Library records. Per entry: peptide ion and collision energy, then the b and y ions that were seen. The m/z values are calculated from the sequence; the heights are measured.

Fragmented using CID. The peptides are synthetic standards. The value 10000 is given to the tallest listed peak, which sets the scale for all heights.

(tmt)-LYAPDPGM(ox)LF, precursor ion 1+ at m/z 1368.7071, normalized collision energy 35
506.32:900 = b2
577.35:1899 = b3
580.28:600 = y5
789.43:10000 = b5
792.36:1100 = y7
863.40:500 = y8
943.51:300 = b7
1026.46:800 = y9
1090.54:900 = b8
1203.63:2300 = b9

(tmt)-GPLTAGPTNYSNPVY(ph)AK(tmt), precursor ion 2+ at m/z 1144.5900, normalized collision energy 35
376.28:2400 = y1
384.24:200 = b2
447.31:2100 = y2
497.33:2400 = b3
598.38:3799 = b4
625.80:500 = y8(2+)
669.41:4700 = b5
682.83:200 = y9(2+)
690.34:2300 = y3
726.43:3601 = b6
789.41:600 = y4
810.39:100 = y12(2+)
823.49:200 = b7
845.91:100 = y13(2+)
886.46:10000 = y5
896.43:200 = y14(2+)
924.54:1100 = b8
952.97:400 = y15(2+)
1000.51:2200 = y6
1001.50:1700 = y16(2+)
1038.58:3000 = b9
1087.54:4900 = y7
1201.64:3101 = b10
1250.60:2200 = y8
1288.67:2600 = b11
1364.64:1200 = y9
1402.72:8599 = b12
1465.69:1100 = y10
1499.77:200 = b13
1562.75:2200 = y11
1598.84:2000 = b14
1619.77:3401 = y12
1690.80:1801 = y13
1791.85:900 = y14
1841.87:1000 = b15
1904.94:100 = y15
1912.90:1400 = b16

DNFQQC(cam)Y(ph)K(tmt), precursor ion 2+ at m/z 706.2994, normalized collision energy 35
230.08:1600 = b2
376.28:3899 = y1
377.15:2500 = b3
454.20:1801 = y4(2+)
505.20:1700 = b4
591.76:10000 = y6(2+)
619.31:4800 = y2
633.26:3899 = b5
648.79:2700 = y7(2+)
779.34:6099 = y3
793.29:1000 = b6
907.39:1000 = y4
1035.45:700 = y5
1036.32:1100 = b7
1182.52:200 = y6

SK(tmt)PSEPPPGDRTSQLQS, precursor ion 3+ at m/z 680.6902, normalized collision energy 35
234.11:241 = y2
347.19:241 = y3
379.72:482 = b5(2+)
410.22:120 = y7(2+)
428.24:603 = b6(2+)
445.30:1326 = b2
476.77:723 = b7(2+)
525.30:362 = b8(2+)
544.77:362 = y10(2+)
553.81:120 = b9(2+)
562.28:362 = y5
593.30:1446 = y11(2+)
611.32:723 = b10(2+)
629.38:723 = b4
641.82:10000 = y12(2+)
663.33:4940 = y6
689.37:241 = b11(2+)
706.34:241 = y13(2+)
739.89:120 = b12(2+)
758.42:6627 = b5
783.41:241 = b13(2+)
798.39:1687 = y15(2+)
819.43:482 = y7
847.44:1084 = b14(2+)
855.48:362 = b6
903.98:1446 = b15(2+)
934.46:362 = y8
1088.53:241 = y10
1185.59:603 = y11
1282.64:362 = y12

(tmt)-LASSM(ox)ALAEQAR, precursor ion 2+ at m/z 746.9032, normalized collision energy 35
246.16:200 = y2
343.25:9102 = b1
344.19:1200 = y6(2+)
374.21:8198 = y3
414.29:7402 = b2
496.75:200 = y9(2+)
501.32:4399 = b3
503.26:2100 = y4
574.29:3899 = y5
575.78:500 = y11(2+)
588.36:3401 = b4
687.38:2900 = y6
735.39:1300 = b5
758.42:3000 = y7
806.43:4299 = b6
905.45:1100 = y8
919.51:5498 = b7
990.55:4399 = b8
992.48:2600 = y9
1079.52:7100 = y10
1119.59:7798 = b9
1150.55:10000 = y11
1247.65:1500 = b10
1318.69:2900 = b11

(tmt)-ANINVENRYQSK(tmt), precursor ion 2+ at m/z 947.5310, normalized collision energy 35
301.21:400 = b1
376.28:900 = y1
415.25:1400 = b2
463.31:1100 = y2
512.79:800 = y6(2+)
528.33:1200 = b3
591.37:800 = y3
626.85:200 = y8(2+)
642.38:2900 = b4
683.87:700 = y9(2+)
716.38:1000 = b10(2+)
740.41:700 = y10(2+)
741.45:1600 = b5
754.43:1400 = y4
759.90:800 = b11(2+)
797.43:1700 = y11(2+)
870.49:10000 = b6
910.53:900 = y5
984.53:400 = b7
1024.57:5298 = y6
1140.63:600 = b8
1153.62:1899 = y7
1252.68:1000 = y8
1303.70:800 = b9
1366.73:2500 = y9
1431.75:1000 = b10
1479.81:600 = y10
1518.79:700 = b11
1593.85:700 = y11